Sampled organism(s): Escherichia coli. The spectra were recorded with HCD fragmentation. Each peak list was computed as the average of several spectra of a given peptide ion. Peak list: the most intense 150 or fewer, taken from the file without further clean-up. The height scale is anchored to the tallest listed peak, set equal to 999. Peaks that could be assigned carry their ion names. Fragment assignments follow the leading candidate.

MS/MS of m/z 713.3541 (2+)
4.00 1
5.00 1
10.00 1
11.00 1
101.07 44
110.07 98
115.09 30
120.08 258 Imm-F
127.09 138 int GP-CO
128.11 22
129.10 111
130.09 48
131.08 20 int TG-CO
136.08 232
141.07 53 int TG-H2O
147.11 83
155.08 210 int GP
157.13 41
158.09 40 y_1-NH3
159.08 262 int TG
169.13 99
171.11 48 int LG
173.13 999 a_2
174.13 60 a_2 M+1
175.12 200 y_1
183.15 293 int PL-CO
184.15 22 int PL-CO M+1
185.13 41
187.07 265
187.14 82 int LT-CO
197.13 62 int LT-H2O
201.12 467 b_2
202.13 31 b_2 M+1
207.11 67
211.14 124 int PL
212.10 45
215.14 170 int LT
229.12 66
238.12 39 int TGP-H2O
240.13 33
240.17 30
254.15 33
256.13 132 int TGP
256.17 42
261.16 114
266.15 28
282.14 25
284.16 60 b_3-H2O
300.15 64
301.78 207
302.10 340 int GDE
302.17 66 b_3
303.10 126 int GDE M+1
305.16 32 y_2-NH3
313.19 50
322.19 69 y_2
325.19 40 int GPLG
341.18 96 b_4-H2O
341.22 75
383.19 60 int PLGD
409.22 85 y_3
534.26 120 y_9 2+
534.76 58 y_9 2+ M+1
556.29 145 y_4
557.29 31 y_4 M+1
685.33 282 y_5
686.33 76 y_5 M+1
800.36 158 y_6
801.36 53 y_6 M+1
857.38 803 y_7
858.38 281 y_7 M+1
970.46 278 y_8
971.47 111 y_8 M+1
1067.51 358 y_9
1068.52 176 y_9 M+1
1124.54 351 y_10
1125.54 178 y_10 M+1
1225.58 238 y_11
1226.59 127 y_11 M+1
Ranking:
1) SLTGPLGDEFSFR [99%]
Chemical formula: C64H96N16O21
Share of listed intensity explained: 81%
Backbone bonds with an ion: 11 of 12
From protein: Ferrienterobactin receptor (fepA, P05825)
Location: 200-212
Taxon: Escherichia coli